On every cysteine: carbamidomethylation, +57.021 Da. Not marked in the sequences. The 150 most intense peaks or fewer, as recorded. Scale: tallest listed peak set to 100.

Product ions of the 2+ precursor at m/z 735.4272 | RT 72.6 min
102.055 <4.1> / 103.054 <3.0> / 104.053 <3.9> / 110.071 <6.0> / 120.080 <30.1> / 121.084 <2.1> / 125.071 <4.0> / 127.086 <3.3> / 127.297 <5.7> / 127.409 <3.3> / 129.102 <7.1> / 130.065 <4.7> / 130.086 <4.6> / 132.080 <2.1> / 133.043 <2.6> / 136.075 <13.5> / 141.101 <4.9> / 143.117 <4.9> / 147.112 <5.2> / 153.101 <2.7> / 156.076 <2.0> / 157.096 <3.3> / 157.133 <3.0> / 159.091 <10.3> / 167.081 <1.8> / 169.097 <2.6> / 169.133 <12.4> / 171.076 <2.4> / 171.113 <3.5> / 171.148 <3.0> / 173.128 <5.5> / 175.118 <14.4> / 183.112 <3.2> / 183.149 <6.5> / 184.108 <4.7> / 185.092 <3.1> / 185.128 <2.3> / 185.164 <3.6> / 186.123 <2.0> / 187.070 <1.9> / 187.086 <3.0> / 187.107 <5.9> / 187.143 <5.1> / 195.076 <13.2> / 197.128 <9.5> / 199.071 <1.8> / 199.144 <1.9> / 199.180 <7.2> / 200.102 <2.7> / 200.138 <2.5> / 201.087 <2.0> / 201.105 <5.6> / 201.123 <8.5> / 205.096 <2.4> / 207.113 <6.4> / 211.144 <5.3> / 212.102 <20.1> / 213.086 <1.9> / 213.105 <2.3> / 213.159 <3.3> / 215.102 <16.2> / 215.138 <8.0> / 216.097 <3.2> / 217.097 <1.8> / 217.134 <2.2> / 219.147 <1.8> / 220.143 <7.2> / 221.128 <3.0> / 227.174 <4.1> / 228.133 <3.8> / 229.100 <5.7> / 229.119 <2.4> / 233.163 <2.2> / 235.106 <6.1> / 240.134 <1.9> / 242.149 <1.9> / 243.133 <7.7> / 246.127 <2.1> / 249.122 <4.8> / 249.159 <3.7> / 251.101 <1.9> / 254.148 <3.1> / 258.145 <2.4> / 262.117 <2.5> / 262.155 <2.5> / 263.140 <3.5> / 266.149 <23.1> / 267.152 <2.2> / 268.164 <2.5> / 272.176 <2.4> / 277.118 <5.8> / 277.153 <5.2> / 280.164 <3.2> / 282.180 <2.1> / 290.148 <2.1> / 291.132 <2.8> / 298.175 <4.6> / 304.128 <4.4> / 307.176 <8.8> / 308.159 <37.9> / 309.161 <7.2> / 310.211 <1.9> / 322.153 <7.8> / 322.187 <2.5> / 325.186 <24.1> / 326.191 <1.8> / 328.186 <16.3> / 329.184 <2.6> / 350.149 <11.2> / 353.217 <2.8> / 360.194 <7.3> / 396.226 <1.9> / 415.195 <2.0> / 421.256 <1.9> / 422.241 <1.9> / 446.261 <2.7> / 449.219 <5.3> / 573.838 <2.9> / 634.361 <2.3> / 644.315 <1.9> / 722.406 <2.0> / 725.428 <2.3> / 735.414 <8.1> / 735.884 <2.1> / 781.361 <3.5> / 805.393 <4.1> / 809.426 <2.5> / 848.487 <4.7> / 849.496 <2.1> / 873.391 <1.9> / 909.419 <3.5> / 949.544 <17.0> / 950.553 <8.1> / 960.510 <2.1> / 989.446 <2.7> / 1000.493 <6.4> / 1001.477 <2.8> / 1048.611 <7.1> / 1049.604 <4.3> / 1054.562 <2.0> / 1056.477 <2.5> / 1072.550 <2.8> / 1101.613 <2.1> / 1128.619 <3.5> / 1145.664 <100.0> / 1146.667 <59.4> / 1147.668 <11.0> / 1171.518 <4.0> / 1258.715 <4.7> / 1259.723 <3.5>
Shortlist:
#1 NPLPVTLTNVVFR, probability 99%
Mods: none
Precursor mass error: -0.2 ppm
Backbone bonds with an ion: 8 of 12
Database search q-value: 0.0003
From protein: Protein-glutamine gamma-glutamyltransferase K (TGM1, P22735)
Position in protein: 715-727
Organism: Homo sapiens
Precursor neutral mass: 1468.840 Da
Ions assigned: 120.080 -> immonium F; 121.084 -> immonium F 13C; 175.118 -> y1; 184.108 -> a2; 195.076 -> b2-17; 212.102 -> b2; 213.105 -> b2 13C; 280.164 -> internal PVT-18; 298.175 -> internal PVT; 307.176 -> b3-18; 308.159 -> b3-17; 309.161 -> b3-17 13C; 310.211 -> internal LPV; 322.187 -> y2; 325.186 -> b3; 326.191 -> b3 13C; 421.256 -> y3; 422.241 -> b4; 634.361 -> y5; 949.544 -> y8; 950.553 -> y8 13C; 1048.611 -> y9; 1145.664 -> y10; 1146.667 -> y10 13C; 1147.668 -> y10 13C2

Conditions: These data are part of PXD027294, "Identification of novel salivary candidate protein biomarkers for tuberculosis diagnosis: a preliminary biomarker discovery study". The sample material stems from Homo sapiens. Sample conditions: material: saliva. Protease for the digest: trypsin. The peptide ions were fragmented by HCD; the mass spectrometer was Q Exactive.